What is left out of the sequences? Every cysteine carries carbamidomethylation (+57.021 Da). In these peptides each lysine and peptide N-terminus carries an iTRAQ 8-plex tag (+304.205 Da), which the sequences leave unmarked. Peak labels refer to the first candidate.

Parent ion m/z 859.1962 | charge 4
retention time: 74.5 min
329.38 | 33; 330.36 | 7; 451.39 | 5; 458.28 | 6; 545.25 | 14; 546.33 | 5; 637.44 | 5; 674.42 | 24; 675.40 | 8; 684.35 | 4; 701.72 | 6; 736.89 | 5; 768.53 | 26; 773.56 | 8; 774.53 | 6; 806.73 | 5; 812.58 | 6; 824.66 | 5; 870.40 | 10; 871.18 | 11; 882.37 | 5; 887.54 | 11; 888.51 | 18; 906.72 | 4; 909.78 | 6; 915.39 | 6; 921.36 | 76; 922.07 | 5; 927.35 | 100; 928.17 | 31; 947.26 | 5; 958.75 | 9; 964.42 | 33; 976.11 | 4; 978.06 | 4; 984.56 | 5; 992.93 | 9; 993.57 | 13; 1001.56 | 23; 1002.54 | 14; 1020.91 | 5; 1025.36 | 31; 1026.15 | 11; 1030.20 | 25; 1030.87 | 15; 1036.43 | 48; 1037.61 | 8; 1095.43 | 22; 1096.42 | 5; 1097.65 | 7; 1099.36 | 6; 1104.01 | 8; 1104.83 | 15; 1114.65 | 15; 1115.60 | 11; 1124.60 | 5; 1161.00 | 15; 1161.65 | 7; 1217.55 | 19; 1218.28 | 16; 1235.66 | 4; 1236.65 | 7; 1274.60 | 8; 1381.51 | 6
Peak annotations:
y3	329.38
y4	458.28
y5	545.25
y5+i	546.33
y6	674.42
y6+i	675.40
y7	773.56
b13(2+)	806.73
b15(2+) or y8-NH3	870.40
y8	887.54
b16(2+)	927.35
y9-NH3	984.56
a7	993.57
y9	1001.56
y9+i	1002.54
b18(2+)	1025.36
b20-H2O(2+)	1095.43
y10-NH3	1097.65
b20(2+)	1104.01
y10	1114.65
y10+i	1115.60
b21(2+)	1161.00
b22(2+)	1217.55
a10	1236.65
Candidates:
* M[+15.9949]AVAAQEGDAHPLGALPVGTLINNVESEPGR, highly likely
Modifications: oxidation on M1; Precursor mass error: -1.7 ppm; Explained intensity: 46%; Cleavages seen: 12 of 30; Protein: Large ribosomal subunit protein uL2m (Mrpl2, Q498T4); Protein positions: 171-201; Precursor neutral mass: 3432.756 Da

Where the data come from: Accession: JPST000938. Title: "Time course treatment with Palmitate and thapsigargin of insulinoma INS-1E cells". The sample is from Rattus rattus. Recorded for this sample: material: INS-1E insulinoma cells; strain: INS-1E. Proteins were cut into peptides with trypsin. Which instrument and fragmentation? LTQ Orbitrap Velos and CID. Low-resolution MS/MS; allow 0.5 m/z on fragment masses.